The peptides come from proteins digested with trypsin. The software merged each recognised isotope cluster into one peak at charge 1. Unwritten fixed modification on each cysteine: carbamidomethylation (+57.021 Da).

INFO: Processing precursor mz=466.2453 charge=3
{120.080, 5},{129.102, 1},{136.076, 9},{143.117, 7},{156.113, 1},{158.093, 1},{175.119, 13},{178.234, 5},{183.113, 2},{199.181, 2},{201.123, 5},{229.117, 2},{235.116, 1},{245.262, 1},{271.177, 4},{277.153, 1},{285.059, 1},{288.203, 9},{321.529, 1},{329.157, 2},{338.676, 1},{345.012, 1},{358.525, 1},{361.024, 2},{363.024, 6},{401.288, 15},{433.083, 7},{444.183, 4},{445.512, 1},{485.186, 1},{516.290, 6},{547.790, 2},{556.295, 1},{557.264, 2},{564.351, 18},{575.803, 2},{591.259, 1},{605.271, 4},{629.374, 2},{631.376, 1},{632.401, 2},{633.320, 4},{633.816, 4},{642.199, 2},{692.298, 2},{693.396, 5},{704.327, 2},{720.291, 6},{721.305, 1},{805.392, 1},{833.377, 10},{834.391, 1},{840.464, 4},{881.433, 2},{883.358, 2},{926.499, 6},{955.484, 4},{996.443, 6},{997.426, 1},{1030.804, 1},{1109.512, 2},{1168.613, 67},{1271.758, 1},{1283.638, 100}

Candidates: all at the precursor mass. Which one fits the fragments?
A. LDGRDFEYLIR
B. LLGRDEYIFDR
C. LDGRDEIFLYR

LDGRDFEYLIR, listed as A. b and y ions matched in the spectrum: 16 for A, 3 for B and 8 for C.

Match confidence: 0.99
Interpreted peaks: y_1 (175.119), y_2 (288.203), y_3 (401.288), y_4 (564.351), y_5 (693.396), y_6 (840.464), y_7 (955.484), y_8++ (556.295), y_9 (1168.613), y_10 (1283.638), b_2 (229.117), b_5 (557.264), b_6 (704.327), b_7 (833.377), b_8 (996.443), b_9 (1109.512), y_1-NH3 (158.093), y_2-NH3 (271.177), y_8-NH3++ (547.790), y_9-H2O++ (575.803), y_10-H2O++ (633.320), y_10-NH3++ (633.816), a_2 (201.123), internal YL (277.153), internal DGR (329.157), internal DGRD (444.183), imm(F) (120.080), imm(Y) (136.076)